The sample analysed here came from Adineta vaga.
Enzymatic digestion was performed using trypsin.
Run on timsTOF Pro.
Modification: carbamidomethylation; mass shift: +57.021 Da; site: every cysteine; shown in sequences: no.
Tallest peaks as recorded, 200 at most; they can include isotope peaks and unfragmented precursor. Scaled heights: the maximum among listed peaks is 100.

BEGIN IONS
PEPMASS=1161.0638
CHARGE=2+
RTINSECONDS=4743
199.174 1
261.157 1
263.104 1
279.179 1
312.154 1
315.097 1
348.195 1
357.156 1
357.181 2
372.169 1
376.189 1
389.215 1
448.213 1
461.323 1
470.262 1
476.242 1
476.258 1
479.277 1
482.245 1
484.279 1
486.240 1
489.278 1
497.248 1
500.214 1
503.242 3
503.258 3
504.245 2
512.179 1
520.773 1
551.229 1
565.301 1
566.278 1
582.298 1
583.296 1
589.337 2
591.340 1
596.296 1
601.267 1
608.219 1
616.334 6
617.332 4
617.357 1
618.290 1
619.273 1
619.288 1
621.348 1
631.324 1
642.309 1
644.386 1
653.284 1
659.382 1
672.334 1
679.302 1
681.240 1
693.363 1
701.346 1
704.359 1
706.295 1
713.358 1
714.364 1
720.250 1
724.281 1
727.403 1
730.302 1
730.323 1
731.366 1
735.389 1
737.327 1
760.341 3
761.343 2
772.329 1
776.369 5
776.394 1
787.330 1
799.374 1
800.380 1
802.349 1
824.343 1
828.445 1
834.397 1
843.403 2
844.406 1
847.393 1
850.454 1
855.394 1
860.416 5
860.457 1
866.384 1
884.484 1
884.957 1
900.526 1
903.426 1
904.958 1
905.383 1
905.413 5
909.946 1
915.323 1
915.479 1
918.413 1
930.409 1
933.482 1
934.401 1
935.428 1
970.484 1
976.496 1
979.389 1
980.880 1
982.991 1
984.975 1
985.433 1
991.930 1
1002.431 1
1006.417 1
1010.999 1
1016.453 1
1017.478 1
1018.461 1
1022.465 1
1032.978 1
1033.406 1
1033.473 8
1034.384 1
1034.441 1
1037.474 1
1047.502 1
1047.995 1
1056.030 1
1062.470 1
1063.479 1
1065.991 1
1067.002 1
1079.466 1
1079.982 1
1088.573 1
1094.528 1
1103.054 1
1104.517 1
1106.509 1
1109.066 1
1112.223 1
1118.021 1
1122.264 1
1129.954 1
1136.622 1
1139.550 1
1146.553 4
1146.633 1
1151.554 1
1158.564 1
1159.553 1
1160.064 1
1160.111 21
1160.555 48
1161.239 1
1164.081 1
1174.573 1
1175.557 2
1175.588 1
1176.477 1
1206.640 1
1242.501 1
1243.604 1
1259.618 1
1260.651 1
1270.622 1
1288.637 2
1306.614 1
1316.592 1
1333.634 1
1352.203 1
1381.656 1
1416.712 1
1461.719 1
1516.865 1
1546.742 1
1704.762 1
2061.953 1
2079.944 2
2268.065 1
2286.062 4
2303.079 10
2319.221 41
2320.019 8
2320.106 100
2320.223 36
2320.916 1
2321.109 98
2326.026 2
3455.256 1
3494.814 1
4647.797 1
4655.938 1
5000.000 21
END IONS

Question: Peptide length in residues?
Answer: 19 residues in total.

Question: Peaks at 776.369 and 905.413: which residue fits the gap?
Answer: The difference is 129.044, which corresponds to glutamate (E), residue mass 129.043.

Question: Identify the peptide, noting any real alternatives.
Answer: LQNFLDESDLIQECLNQNK, 0.99

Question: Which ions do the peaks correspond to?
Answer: parent 2321.109 | y8 1033.473 | b5 616.334 | y7 905.413 | b7 860.416 | y6 776.369 | y9 1146.553 | b5 M+1 617.332 | b4 503.258 | b10 1175.557 | b11 1288.637 | y17 2079.944 | b7-NH3 843.403 | y3 389.215 | b6-H2O 713.358 | b9 1062.470 | y17-H2O 2061.953 | b6 731.366 | b7-NH3 M+1 844.406 | b12 1416.712 | b9 M+1 1063.479 | b6-H2O M+1 714.364 | y18^2+ 1104.517 | y2 261.157 | int. FLD 376.189 | y8-NH3 1016.453 | a11 1260.651 | b11-H2O 1270.622 | int. DLIQ 470.262 | b4-NH3 486.240 | y10 1259.618 | b8-NH3 930.409 | y12 1461.719

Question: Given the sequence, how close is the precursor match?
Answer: The mass error is +5.4 ppm, as the calculated m/z is 1161.0575.